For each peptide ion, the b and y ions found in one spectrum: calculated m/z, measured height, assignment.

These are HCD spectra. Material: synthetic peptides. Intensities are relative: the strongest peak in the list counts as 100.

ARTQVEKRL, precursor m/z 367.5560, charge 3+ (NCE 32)
228.146 | 24 "b2"; 329.193 | 25 "b3"; 416.298 | 84 "y3"; 457.252 | 100 "b4"; 545.341 | 84 "y4"

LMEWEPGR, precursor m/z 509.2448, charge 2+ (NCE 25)
175.119 | 7 "y1"; 232.140 | 1 "y2"; 245.132 | 41 "b2"; 329.193 | 38 "y3"; 374.174 | 18 "b3";
387.182 | 5 "y6++"; 452.703 | 10 "y7++"; 458.236 | 21 "y4"; 560.254 | 4 "b4"; 644.315 | 51 "y5";
689.296 | 3 "b5"; 773.358 | 100 "y6"; 904.398 | 14 "y7"

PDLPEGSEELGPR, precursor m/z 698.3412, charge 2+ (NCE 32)
175.119 | 2 "y1"; 213.087 | 85 "b2"; 272.172 | 2 "y2"; 326.171 | 27 "b3"; 329.193 | 6 "y3";
423.224 | 1 "b4"; 442.277 | 6 "y4"; 487.233 | 1 "y9++"; 535.759 | 31 "y10++"; 552.266 | 2 "b5";
571.320 | 4 "y5"; 592.301 | 9 "y11++"; 609.288 | 1 "b6"; 696.320 | 1 "b7"; 700.362 | 3 "y6";
787.394 | 4 "y7"; 825.362 | 1 "b8"; 844.416 | 23 "y8"; 954.405 | 1 "b9"; 973.458 | 14 "y9";
1067.489 | 1 "b10"; 1070.511 | 100 "y10"; 1183.595 | 7 "y11"; 1298.622 | 6 "y12"

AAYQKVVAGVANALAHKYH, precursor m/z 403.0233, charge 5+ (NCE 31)
143.081 | 10 "b2"; 156.077 | 100 "y1"; 292.651 | 18 "y4++"; 306.145 | 5 "b3"; 319.140 | 23 "y2";
328.169 | 23 "y5++"; 375.205 | 2 "y10+++"; 384.711 | 22 "y6++"; 420.230 | 30 "y7++"; 434.203 | 8 "b4";
444.751 | 6 "b9++"; 447.235 | 27 "y3"; 477.251 | 35 "y8++"; 512.770 | 30 "y9++"; 562.298 | 6 "b5";
562.304 | 6 "y10++"; 584.294 | 19 "y4"; 590.815 | 5 "y11++"; 626.333 | 3 "y12++"; 647.355 | 7 "y18+++";
655.331 | 34 "y5"; 661.367 | 20 "b6"; 760.435 | 6 "b7"; 768.415 | 11 "y6"; 839.452 | 5 "y7";
888.494 | 28 "b9"

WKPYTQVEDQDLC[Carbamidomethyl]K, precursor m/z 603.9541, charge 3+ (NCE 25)
147.113 | 15 "y1"; 307.143 | 34 "y2"; 315.182 | 25 "b2"; 332.160 | 3 "y5++"; 338.676 | 6 "b5++";
389.674 | 7 "y6++"; 402.706 | 35 "b6++"; 420.228 | 19 "y3"; 452.240 | 16 "b7++"; 454.195 | 8 "y7++";
503.729 | 14 "y8++"; 516.761 | 7 "b8++"; 535.254 | 27 "y4"; 567.758 | 3 "y9++"; 574.275 | 6 "b9++";
575.298 | 3 "b4"; 618.282 | 2 "y10++"; 638.304 | 2 "b10++"; 663.313 | 24 "y5"; 676.345 | 6 "b5";
695.817 | 5 "b11++"; 699.814 | 1 "y11++"; 748.340 | 37 "y12++"; 752.359 | 1 "b12++"; 778.340 | 79 "y6";
804.404 | 40 "b6"; 812.388 | 10 "y13++"; 832.375 | 3 "b13++"; 903.472 | 10 "b7"; 907.383 | 100 "y7";
1006.451 | 35 "y8"; 1032.515 | 3 "b8"; 1134.510 | 2 "y9"; 1147.542 | 1 "b9"; 1235.557 | 2 "y10";
1390.627 | 1 "b11"; 1398.621 | 1 "y11"

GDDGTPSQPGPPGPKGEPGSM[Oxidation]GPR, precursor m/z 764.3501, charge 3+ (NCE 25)
173.056 | 3 "b2"; 288.083 | 5 "b3"; 329.193 | 1 "y3"; 345.104 | 2 "b4"; 359.171 | 1 "y7++";
446.152 | 28 "b5"; 543.205 | 1 "b6"; 564.777 | 1 "y11++"; 593.288 | 1 "y12++"; 630.237 | 1 "b7";
641.814 | 1 "y13++"; 690.340 | 5 "y14++"; 717.335 | 3 "y7"; 718.851 | 4 "y15++"; 767.378 | 65 "y16++";
787.858 | 1 "b17++"; 831.407 | 4 "y17++"; 855.348 | 1 "b9"; 874.923 | 5 "y18++"; 903.399 | 1 "y9";
912.369 | 1 "b10"; 923.449 | 100 "y19++"; 973.973 | 2 "y20++"; 1002.484 | 2 "y21++"; 1059.997 | 1 "y22++"

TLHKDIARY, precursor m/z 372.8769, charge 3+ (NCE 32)
182.081 | 13 "y1"; 215.139 | 5 "b2"; 298.164 | 5 "b5++"; 338.182 | 11 "y2"; 352.198 | 7 "b3";
383.216 | 9 "y6++"; 409.219 | 74 "y3"; 451.746 | 100 "y7++"; 508.288 | 7 "y8++"; 522.303 | 59 "y4";
595.320 | 6 "b5"; 637.330 | 98 "y5"; 765.425 | 97 "y6"

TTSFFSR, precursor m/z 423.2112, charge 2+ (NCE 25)
175.119 | 2 "y1"; 203.103 | 24 "b2"; 262.151 | 4 "y2"; 278.648 | 1 "y4++"; 290.135 | 1 "b3";
322.164 | 1 "y5++"; 372.687 | 1 "y6++"; 409.219 | 19 "y3"; 556.288 | 20 "y4"; 643.320 | 100 "y5";
744.367 | 8 "y6"

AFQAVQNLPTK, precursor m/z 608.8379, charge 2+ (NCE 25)
147.113 | 7 "y1"; 219.113 | 42 "b2"; 248.160 | 6 "y2"; 345.213 | 100 "y3"; 347.171 | 59 "b3";
350.703 | 3 "y6++"; 400.237 | 3 "y7++"; 418.208 | 44 "b4"; 435.756 | 1 "y8++"; 458.297 | 16 "y4";
499.785 | 46 "y9++"; 517.277 | 17 "b5"; 572.340 | 23 "y5"; 573.319 | 10 "y10++"; 645.336 | 3 "b6";
700.399 | 52 "y6"; 759.378 | 3 "b7"; 799.467 | 50 "y7"; 870.504 | 81 "y8"; 872.462 | 14 "b8";
969.515 | 1 "b9"; 998.563 | 29 "y9"; 1070.563 | 1 "b10"; 1145.631 | 1 "y10"

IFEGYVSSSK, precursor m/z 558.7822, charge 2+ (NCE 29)
147.113 | 1 "y1"; 234.145 | 2 "y2"; 261.160 | 31 "b2"; 321.177 | 6 "y3"; 390.202 | 4 "b3";
408.209 | 18 "y4"; 447.224 | 1 "b4"; 502.240 | 4 "y9++"; 507.277 | 11 "y5"; 610.287 | 1 "b5";
670.341 | 7 "y6"; 709.356 | 1 "b6"; 727.362 | 46 "y7"; 856.405 | 100 "y8"; 1003.473 | 41 "y9"

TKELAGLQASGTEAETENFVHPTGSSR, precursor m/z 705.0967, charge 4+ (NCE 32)
175.119 | 5 "y1"; 230.150 | 9 "b2"; 262.151 | 2 "y2"; 302.656 | 2 "y6++"; 349.183 | 2 "y3";
357.213 | 4 "b7++"; 359.193 | 7 "b3"; 371.186 | 10 "y7++"; 406.204 | 4 "y4"; 420.720 | 2 "y8++";
421.243 | 6 "b8++"; 456.761 | 3 "b9++"; 472.277 | 8 "b4"; 494.254 | 4 "y9++"; 507.252 | 5 "y5";
543.314 | 9 "b5"; 551.275 | 11 "y10++"; 579.312 | 2 "b12++"; 600.335 | 11 "b6"; 604.305 | 100 "y6";
615.797 | 7 "y11++"; 666.321 | 29 "y12++"; 679.352 | 2 "b14++"; 702.323 | 1 "y20+++"; 713.419 | 18 "b7";
730.842 | 20 "y13++"; 741.364 | 49 "y7"; 766.360 | 30 "y14++"; 794.397 | 1 "b16++"; 830.882 | 12 "y15++";
840.432 | 15 "y8"; 841.478 | 12 "b8"; 863.412 | 1 "y25+++"; 881.406 | 7 "y16++"; 909.916 | 10 "y17++";
912.515 | 6 "b9"; 953.432 | 10 "y18++"; 987.501 | 8 "y9"; 988.951 | 6 "y19++"; 989.474 | 7 "b19++";
999.547 | 3 "b10"; 1056.568 | 3 "b11"; 1101.544 | 8 "y10"; 1157.616 | 2 "b12"; 1230.586 | 4 "y11";
1331.634 | 4 "y12"; 1460.676 | 1 "y13"; 1531.714 | 1 "y14"